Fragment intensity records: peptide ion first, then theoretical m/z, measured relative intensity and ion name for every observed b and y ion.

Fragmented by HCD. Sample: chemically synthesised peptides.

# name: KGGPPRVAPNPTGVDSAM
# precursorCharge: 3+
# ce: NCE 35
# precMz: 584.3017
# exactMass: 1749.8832
Ion m/z, norm. int., annotation
150.058, 100, y1
186.124, 3, b2
221.095, 22, y2
243.145, 1, b3
308.127, 1, y3
382.232, 3, b8²⁺
430.759, 2, b9²⁺
487.780, 39, b10²⁺
536.307, 9, b11²⁺
586.830, 25, b12²⁺
615.341, 64, b13²⁺
664.875, 25, b14²⁺
706.354, 4, y14²⁺
722.389, 35, b15²⁺
754.880, 62, y15²⁺
763.457, 9, b8
765.905, 18, b16²⁺
801.423, 8, b17²⁺
811.901, 14, y17²⁺
974.553, 19, b10
1229.675, 2, b13

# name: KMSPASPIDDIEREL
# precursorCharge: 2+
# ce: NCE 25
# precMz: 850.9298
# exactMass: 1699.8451
Ion m/z, norm. int., annotation
347.175, 67, b3
602.297, 33, b6
659.372, 33, y5
677.846, 67, y12²⁺
721.362, 100, y13²⁺
774.399, 67, y6
785.383, 67, b14²⁺
927.460, 33, b9
1099.563, 100, y9
1354.685, 67, y12

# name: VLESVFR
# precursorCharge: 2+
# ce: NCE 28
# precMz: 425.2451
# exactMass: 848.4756
Ion m/z, norm. int., annotation
175.119, 5, y1
213.160, 21, b2
322.187, 4, y2
342.202, 1, b3
375.711, 2, y6²⁺
421.256, 3, y3
508.288, 29, y4
637.330, 100, y5
750.414, 24, y6